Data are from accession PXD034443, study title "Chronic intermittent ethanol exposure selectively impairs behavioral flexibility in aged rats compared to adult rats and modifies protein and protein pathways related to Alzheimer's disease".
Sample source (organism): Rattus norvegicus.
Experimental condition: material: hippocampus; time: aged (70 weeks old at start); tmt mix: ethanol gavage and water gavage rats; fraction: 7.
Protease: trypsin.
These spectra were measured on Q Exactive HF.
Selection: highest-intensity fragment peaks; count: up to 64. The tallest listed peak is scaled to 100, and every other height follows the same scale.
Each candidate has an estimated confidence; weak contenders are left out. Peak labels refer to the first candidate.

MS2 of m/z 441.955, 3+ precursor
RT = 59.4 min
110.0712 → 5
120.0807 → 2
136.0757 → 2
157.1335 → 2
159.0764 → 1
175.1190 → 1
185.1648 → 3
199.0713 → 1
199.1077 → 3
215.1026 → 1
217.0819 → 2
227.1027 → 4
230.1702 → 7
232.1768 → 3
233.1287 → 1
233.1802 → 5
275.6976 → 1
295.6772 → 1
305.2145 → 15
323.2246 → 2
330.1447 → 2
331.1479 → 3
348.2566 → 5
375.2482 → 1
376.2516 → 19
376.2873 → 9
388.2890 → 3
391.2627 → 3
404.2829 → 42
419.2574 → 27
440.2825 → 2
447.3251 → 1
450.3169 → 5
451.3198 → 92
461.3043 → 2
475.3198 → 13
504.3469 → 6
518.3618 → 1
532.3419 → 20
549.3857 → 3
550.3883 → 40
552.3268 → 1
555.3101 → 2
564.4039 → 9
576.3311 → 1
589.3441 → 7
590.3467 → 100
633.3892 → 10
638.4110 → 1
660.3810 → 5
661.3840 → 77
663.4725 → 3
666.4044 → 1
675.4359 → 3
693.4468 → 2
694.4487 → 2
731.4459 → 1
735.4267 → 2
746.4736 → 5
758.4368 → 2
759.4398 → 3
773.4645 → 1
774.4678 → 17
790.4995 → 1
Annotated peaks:
451.3198,y1
550.3883,y2
275.6976,y2²⁺
663.4725,y3
376.2516,b1
475.3198,b2
590.3467,b3
661.3840,b4
774.4678,b5
348.2566,a1
447.3251,a2
633.3892,a4
746.4736,a5
215.1026,VD internal
305.2145,tag ion
Likeliest peptide: [TMTpro]-AVDALVK[TMTpro] (prob. 0.99)
Mods: a TMTpro tag on the N-terminus and a TMTpro tag on K7; Molecular formula: C48[13C]14H108N10[15N]4O16; Backbone bonds with an ion: 6 of 6; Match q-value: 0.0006; Measured neutral mass: 1322.843 Da; Order not shown by the fragments: none